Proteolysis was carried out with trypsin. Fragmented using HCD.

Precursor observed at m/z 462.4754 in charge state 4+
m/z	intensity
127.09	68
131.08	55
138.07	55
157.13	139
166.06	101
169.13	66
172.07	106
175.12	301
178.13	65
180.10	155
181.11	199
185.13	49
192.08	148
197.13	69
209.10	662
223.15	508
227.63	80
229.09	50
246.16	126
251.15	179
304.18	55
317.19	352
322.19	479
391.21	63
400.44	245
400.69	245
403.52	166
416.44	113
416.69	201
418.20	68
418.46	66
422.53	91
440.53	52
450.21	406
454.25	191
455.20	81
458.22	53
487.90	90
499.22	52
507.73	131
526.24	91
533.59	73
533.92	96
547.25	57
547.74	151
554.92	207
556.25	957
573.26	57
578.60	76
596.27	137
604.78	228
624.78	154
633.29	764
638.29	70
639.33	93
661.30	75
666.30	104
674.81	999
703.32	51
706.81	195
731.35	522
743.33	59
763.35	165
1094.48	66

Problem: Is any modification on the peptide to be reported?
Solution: The answer is yes: oxidation on M5 and carbamidomethylation on C11.

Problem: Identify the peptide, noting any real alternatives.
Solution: IAHIM[Oxidation]GPPDRC[Carbamidomethyl]EHAAR (secure)

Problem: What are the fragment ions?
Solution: 157.13 a2, 175.12 y1, 181.11 internal AH-CO, 185.13 b2, 209.10 internal AH, 223.15 internal HI-CO, 227.63 y4++, 246.16 y2, 251.15 internal HI, 304.18 b3-H2O, 317.19 y3, 322.19 b3, 403.52 y10+++, 416.44 y14++++, 416.69 y14++++ 13C, 422.53 y11+++, 450.21 y7++, 454.25 y4, 455.20 internal HIM[Oxidation]G, 499.22 y8-NH3++, 507.73 y8++, 547.25 y9-H2O++, 547.74 y9-NH3++, 554.92 y14+++, 556.25 y9++, 578.60 y15+++, 596.27 y10-NH3++, 604.78 y10++, 624.78 y11-NH3++, 633.29 y11++, 639.33 b6, 674.81 y12-CH4SO++, 706.81 y12++, 731.35 y13-CH4SO++, 763.35 y13++, 1094.48 y9-NH3